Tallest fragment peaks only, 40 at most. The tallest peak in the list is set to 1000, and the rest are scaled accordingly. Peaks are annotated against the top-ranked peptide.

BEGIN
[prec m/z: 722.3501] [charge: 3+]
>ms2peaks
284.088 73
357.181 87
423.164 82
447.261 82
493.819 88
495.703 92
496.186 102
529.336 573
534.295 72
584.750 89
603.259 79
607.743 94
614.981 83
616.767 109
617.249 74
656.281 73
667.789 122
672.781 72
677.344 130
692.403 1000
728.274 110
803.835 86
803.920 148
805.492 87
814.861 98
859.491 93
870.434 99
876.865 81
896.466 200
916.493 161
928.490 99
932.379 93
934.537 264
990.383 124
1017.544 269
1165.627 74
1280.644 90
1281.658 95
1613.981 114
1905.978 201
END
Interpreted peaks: y5 529.336; y6 +Y 692.403; y7 +L 805.492; y8 +E 934.537; b5 728.274; b7 +GF 932.379; y14-NH3^2 803.920; b10-NH3^2 607.743; int(LYGL) 447.261
Best match: M(ox)EQHWGFGLEELYGLALR 0.90
Elemental formula: C99H145N25O28S | Calculated monoisotopic mass: 2164.0412 Da | Precursor error: -5.9 ppm | Protein: Golgi resident protein GCP60 (Acbd3, Q8BMP6) | Organism: Mus musculus | Order not shown by the fragments: M1-W5, G6-F7, G8-E10, G14-R18

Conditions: The origin of the sample is Mus musculus. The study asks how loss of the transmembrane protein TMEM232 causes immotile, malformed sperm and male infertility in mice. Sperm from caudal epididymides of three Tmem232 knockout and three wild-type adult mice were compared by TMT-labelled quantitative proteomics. Digested with trypsin. For these measurements the instrument was timsTOF Pro. The peak lists were processed by MaxQuant, which moves fragments of known charge to their 1+ m/z.